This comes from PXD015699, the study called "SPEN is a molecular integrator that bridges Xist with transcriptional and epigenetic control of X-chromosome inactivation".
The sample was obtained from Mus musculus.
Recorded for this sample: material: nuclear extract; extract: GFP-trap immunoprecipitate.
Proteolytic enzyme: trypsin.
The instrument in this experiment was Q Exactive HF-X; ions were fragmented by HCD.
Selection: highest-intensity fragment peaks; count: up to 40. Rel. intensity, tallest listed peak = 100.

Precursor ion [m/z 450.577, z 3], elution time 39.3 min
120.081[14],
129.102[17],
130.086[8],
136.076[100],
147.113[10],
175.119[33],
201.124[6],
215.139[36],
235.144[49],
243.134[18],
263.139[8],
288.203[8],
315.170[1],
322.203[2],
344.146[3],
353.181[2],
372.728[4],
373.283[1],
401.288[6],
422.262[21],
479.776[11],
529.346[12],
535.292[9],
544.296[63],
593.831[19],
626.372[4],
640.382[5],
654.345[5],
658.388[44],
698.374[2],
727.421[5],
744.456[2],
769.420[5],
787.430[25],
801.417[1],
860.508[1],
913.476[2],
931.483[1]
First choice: YVEDVTNVVRR - 99%
Mods: none | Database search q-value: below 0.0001 | Organism: Mus musculus
Ion assignments: immonium Y = 136.076, y(1) = 175.119, int. VT = 201.124, a(2) = 235.144, b(2) = 263.139, y(5)(2+) = 322.203, int. VED = 344.146, y(6)(2+) = 372.728, y(7)(2+) = 422.262, y(8)(2+) = 479.776, y(9)-H2O(2+) = 535.292, y(9)(2+) = 544.296, y(10)(2+) = 593.831, y(5)-NH3 = 626.372, y(6)-NH3 = 727.421
Likely co-fragmented peptide: LEEQILR/2 at m/z 450.76, with b(2) = 243.134, y(2) = 288.203, y(3) = 401.288, y(4) = 529.346, y(5) = 658.388, y(6) = 787.430